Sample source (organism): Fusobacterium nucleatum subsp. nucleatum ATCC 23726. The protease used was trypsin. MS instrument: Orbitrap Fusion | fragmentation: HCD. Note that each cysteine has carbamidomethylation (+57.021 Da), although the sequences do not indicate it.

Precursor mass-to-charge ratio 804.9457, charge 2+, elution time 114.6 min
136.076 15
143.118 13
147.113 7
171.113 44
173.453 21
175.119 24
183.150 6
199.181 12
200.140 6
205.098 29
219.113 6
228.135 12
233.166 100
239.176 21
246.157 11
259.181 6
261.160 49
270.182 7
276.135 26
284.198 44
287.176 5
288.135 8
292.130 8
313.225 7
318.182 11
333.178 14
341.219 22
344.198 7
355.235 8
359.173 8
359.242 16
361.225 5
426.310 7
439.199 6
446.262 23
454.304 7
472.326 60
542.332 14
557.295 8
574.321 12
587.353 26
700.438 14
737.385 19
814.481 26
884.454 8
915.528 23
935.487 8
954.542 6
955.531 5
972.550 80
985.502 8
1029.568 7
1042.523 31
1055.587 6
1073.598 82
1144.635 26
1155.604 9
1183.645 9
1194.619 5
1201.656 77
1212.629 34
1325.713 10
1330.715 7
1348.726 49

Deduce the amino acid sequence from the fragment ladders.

Precursor at m/z 804.9457 and 2+, hence neutral mass 1607.877 Da.

y series from the C-terminal end, starting value H2O + H+ (19.018):
y1 175.119: +156.101 = R
y2 246.157: +71.038 = A
y3 359.242: +113.085 = L/I
y4 472.326: +113.084 = L/I
y5 587.353: +115.027 = D
y6 700.438: +113.085 = L/I
y7 814.481: +114.043 = N
y8 915.528: +101.047 = T
y9 972.550: +57.022 = G
y10 1073.598: +101.048 = T
y11 1144.635: +71.037 = A
y12 1201.656: +57.021 = G
y13 1348.726: +147.070 = F
Final y -> MH+: 260.16 = possibly F + L/I

Sequence with mass gaps: [260.16 Da]FGATGTNLDLLAR. Any L could be I.

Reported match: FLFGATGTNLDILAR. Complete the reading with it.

260.16 Da is FL, whose residues add up to 260.152.
Total: 1607.867 Da calculated, 1607.877 Da from the precursor.

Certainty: 99%
Assigned peaks: 175.119 [y1] | 246.157 [y2] | 359.242 [y3] | 472.326 [y4] | 587.353 [y5] | 700.438 [y6] | 814.481 [y7] | 915.528 [y8] | 972.550 [y9] | 1073.598 [y10] | 1144.635 [y11] | 1201.656 [y12] | 1348.726 [y13] | 261.160 [b2] | 954.542 [y9-H2O] | 955.531 [y9-NH3] | 1055.587 [y10-H2O] | 1183.645 [y12-H2O] | 1330.715 [y13-H2O] | 233.166 [a2] | 200.140 [int. NL-CO] | 205.098 [int. FG] | 228.135 [int. NL] | 276.135 [int. FGA] | 318.182 [int. LFG]
Apparently also in the isolation window: VAIIGLGTFYQLGEK [z=2] - 147.113 [y1] | 171.113 [b2] | 284.198 [b3] | 333.178 [y3] | 446.262 [y4] | 454.304 [b5] | 574.321 [y5] | 737.385 [y6] | 884.454 [y7] | 985.502 [y8] | 1042.523 [y9] | 1155.604 [y10] | 1212.629 [y11] | 1325.713 [y12]